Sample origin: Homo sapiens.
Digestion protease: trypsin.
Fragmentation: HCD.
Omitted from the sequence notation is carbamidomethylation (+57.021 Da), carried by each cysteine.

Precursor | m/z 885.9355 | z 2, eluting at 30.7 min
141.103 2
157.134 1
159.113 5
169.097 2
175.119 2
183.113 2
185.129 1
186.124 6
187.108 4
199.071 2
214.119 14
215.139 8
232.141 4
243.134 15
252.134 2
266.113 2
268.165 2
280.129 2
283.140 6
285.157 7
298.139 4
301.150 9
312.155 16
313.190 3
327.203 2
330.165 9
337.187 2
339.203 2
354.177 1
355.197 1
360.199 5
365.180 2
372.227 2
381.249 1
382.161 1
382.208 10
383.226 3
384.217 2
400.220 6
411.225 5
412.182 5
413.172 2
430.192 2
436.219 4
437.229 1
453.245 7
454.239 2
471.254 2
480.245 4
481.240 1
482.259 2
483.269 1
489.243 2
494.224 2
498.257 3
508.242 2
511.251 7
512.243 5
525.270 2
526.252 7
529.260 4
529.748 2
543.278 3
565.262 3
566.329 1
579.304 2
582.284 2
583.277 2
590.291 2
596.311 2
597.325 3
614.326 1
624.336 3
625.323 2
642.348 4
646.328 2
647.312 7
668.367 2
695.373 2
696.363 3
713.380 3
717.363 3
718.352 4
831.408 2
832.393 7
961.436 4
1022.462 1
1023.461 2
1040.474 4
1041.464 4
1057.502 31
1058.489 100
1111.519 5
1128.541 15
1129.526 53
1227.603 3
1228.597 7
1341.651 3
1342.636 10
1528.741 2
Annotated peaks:
  141.103 int. AP-CO
  159.113 int. SV-CO
  169.097 int. AP
  175.119 y1
  186.124 int. VN-CO
  187.108 int. SV
  214.119 int. VN
  215.139 a2
  232.141 y2
  243.134 b2
  268.165 int. VAP
  280.129 int. APE-H2O
  283.140 int. SVN-H2O
  285.157 int. NVA
  298.139 int. APE
  301.150 int. SVN
  312.155 b3-H2O
  313.190 int. VNV
  330.165 b3
  360.199 y3
  382.208 int. NVAP
  400.220 int. SVNV
  411.225 b4-H2O
  412.182 int. APEN
  430.192 int. ESVN
  489.243 y4
  525.270 b5-H2O
  526.252 b5-NH3
  529.748 y10++
  543.278 b5
  565.262 y11++
  590.291 y5
  624.336 b6-H2O
  625.323 b6-NH3
  642.348 b6
  647.312 y6
  695.373 b7-H2O
  696.363 b7-NH3
  713.380 b7
  718.352 y7
  832.393 y8
  961.436 y9
  1040.474 y10-H2O
  1041.464 y10-NH3
  1058.489 y10
  1111.519 y11-H2O
  1129.526 y11
  1228.597 y12
  1342.636 y13
  1528.741 y15
Likeliest peptide: IESVNVAPENAGTQ[Deamidated]QGR
Estimated probability: 0.95
Runners-up: none
Chemical formula: C72H119N23O29; Calculated monoisotopic mass: 1769.8544 Da; Mass error: +1.2 ppm; Share of listed intensity explained: 71%; Source protein: Transcription factor E2F8 (E2F8, A0AVK6); Residues: 765-781; Order not fixed by the main ion series: I1-E2